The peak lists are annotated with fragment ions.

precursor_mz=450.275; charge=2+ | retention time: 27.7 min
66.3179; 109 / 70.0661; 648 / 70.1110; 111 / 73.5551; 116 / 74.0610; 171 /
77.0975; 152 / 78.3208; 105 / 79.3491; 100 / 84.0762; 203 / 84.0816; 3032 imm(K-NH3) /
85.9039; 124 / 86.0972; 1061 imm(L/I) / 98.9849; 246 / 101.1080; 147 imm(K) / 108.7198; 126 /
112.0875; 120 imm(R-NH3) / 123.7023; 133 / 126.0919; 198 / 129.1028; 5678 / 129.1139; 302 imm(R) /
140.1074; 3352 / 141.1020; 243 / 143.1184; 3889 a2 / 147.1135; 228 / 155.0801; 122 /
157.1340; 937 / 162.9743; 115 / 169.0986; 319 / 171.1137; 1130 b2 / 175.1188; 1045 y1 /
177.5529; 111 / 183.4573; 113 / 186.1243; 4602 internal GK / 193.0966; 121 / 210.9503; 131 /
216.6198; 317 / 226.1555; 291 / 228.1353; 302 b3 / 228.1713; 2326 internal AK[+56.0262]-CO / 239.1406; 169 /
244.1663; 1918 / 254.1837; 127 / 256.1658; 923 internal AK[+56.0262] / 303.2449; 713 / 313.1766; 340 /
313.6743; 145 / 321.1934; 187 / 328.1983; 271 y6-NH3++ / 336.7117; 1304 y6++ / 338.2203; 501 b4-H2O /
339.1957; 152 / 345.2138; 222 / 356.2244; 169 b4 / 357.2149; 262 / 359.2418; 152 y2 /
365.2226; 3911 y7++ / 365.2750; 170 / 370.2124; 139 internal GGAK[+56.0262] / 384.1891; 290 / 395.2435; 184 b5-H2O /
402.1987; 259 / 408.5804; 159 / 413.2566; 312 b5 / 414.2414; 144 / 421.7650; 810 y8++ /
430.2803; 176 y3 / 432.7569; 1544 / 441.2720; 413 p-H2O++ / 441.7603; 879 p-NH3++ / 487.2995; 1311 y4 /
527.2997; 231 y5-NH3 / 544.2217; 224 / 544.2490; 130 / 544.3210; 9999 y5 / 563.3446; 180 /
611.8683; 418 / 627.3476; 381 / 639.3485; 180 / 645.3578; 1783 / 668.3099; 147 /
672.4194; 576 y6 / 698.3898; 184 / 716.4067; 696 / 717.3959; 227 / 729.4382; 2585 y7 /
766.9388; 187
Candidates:
1. GLGKGGAK[+56.0262]R (prob. 90%)
Elemental formula: C38H70N14O11
Share of listed intensity explained: 62%
Bond coverage: 8 of 8
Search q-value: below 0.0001
From protein: Histone H4 (H4C1, P62805)
Species: Homo sapiens
Measured neutral mass: 898.535 Da
Stretches of unproven order: none

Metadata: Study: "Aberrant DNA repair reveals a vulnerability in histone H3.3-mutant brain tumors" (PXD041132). The sample material stems from Homo sapiens. Sample details: strain: U2OS; material: cells (histone gel bands from total extract). Digestion was done with trypsin. Instrument: Q Exactive HF (fragmentation by HCD).